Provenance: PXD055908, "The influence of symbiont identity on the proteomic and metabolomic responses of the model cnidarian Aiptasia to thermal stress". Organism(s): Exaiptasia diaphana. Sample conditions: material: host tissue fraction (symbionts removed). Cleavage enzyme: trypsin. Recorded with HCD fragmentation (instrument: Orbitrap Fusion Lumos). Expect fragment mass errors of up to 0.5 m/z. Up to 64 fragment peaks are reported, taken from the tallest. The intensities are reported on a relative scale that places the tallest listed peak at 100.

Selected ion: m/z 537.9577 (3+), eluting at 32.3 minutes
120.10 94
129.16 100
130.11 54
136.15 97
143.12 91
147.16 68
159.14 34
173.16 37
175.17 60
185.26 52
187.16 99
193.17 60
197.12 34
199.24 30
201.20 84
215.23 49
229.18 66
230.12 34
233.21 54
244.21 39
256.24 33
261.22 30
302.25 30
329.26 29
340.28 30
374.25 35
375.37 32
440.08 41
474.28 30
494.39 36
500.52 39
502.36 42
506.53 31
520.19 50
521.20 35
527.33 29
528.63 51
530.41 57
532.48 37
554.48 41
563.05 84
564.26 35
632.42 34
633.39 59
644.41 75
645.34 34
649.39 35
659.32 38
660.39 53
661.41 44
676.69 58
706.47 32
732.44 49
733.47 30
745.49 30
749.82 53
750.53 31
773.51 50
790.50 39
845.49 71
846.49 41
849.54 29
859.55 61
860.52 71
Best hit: LFNLHDVNEGVAKR - confident
Modifications: none
Theoretical neutral mass: 1610.8529 Da
Bonds covered: 9 of 13
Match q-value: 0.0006
Protein match: Uncharacterized protein (A0A913X1R2)
Residues the ladder does not order: N3-L4, D6-V7, G10-V11, A12-K13
Annotated peaks:
120.10 94 immonium F
129.16 100 ?
130.11 54 ?
136.15 97 ?
143.12 91 ?
147.16 68 ?
159.14 34 ?
173.16 37 ?
175.17 60 y(1)
185.26 52 ?
187.16 99 ?
193.17 60 ?
197.12 34 ?
199.24 30 ?
201.20 84 ?
215.23 49 ?
229.18 66 ?
230.12 34 ?
233.21 54 a(2)
244.21 39 ?
256.24 33 ?
261.22 30 b(2)
302.25 30 ?
329.26 29 ?
340.28 30 ?
374.25 35 y(3)
375.37 32 ?
440.08 41 ?
474.28 30 b(13)-H2O³⁺ or b(13)-NH3³⁺
494.39 36 y(9)²⁺
500.52 39 ?
502.36 42 ?
506.53 31 ?
520.19 50 ?
521.20 35 ?
527.33 29 ?
528.63 51 ?
530.41 57 y(5)
532.48 37 ?
554.48 41 ?
563.05 84 y(10)²⁺
564.26 35 ?
632.42 34 ?
633.39 59 ?
644.41 75 ?
645.34 34 ?
649.39 35 ?
659.32 38 y(6)
660.39 53 ?
661.41 44 ?
676.69 58 y(12)²⁺
706.47 32 ?
732.44 49 ?
733.47 30 ?
745.49 30 ?
749.82 53 y(13)²⁺
750.53 31 ?
773.51 50 y(7)
790.50 39 ?
845.49 71 ?
846.49 41 ?
849.54 29 ?
859.55 61 ?
860.52 71 ?